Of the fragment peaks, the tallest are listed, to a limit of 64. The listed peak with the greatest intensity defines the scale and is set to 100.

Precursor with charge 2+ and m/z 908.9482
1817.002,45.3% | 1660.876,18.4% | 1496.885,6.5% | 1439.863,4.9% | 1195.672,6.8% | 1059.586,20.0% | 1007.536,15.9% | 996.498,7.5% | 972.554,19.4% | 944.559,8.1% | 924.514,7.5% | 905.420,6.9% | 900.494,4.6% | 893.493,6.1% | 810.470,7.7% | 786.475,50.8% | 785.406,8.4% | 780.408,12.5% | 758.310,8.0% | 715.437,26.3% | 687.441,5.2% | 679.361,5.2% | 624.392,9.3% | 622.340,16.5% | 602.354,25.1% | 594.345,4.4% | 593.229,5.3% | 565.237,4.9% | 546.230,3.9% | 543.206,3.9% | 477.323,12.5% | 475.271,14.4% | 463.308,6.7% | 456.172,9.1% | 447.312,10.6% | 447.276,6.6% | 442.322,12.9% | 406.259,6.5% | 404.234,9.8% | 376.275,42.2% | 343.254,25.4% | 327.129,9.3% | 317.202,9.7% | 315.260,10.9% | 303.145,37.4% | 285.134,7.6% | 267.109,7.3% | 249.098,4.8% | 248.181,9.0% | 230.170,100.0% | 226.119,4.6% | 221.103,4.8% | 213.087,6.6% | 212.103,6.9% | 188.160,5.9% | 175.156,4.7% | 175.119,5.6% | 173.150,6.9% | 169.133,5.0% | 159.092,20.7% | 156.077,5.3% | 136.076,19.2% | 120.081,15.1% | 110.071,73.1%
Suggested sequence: (+229.16)-IVC(+57.02)LAWSPDNEHF [99%]
Mods: a TMT 6/10/11-plex tag on the N-terminus and carbamidomethylation on C3
Theoretical neutral mass: 1815.8817 Da
Share of listed intensity explained: 54%
Bonds covered: 9 of 12
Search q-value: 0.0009
Precursor neutral mass: 1815.882 Da
Annotated peaks:
mz,ion
230.170,whole tag
110.071,H immonium
786.475,b5
303.145,y2
715.437,b4
343.254,b1
602.354,b3
159.092,W immonium
1059.586,b7
972.554,b6
120.081,F immonium
442.322,b2
315.260,a1
327.129,int PDN
456.172,int PDNE
944.559,a6
758.310,y6
285.134,y2-H2O
593.229,int PDNEH
687.441,a4
546.230,y4

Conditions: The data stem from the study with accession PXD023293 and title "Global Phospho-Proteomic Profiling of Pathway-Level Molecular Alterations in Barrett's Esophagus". Organism of origin: Homo sapiens. Recorded for this sample: material: esophageal biopsy; multiplexed: Barrett's esophagus, paired adjacent normal and non-Barrett's control biopsies. Protease: trypsin. Which instrument? Q Exactive HF-X. Charge deconvolution was applied to those fragments whose charge was readable.